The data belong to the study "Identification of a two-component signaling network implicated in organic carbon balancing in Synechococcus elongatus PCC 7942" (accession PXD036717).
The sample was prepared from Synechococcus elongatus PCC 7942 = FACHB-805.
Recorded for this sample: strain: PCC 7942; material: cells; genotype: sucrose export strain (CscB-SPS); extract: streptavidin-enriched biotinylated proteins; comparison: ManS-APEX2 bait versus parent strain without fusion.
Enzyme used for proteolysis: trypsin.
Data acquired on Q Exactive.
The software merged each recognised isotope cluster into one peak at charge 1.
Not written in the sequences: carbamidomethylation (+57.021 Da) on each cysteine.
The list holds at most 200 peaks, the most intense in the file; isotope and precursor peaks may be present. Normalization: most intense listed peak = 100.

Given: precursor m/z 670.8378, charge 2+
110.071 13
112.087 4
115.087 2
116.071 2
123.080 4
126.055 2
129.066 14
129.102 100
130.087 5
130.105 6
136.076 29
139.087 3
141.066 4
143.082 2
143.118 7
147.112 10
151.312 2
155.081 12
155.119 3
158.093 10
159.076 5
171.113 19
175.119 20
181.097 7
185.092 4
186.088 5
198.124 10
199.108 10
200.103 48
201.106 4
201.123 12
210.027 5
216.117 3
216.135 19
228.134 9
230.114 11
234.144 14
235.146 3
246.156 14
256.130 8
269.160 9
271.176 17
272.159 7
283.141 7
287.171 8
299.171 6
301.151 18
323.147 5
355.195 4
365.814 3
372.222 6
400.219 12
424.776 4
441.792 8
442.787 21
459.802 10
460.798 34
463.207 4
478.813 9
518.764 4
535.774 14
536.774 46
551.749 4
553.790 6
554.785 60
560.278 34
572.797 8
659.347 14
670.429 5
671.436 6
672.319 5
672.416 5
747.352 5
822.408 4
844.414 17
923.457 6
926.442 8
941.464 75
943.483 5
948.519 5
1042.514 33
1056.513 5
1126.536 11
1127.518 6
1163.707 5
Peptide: GAAVTPPSSGNGPTK - 90%
Formula: C56H93N17O21
Calculated monoisotopic mass: 1339.6732 Da
Explained intensity: 35%
Backbone bonds with an ion: 6 of 14
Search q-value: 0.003
Protein's organism: Synechococcus elongatus
Observed mass: 1339.661 Da
Residues whose order the peaks leave open: G1-A2, P7-T14
Peak assignments:
* 147.11 = y1
* 844.41 = y9
* 941.46 = y10
* 1042.51 = y11
* 129.07 = b2
* 200.10 = b3
* 299.17 = b4
* 400.22 = b5
* 129.10 = y1-H2O
* 130.09 = y1-NH3
* 923.46 = y10-H2O
* 271.18 = a4
* 372.22 = a5
* 256.13 = internal-GPT
* 272.16 = internal-AVT
* 130.11 = y1-H2O+i
* 201.11 = b3+i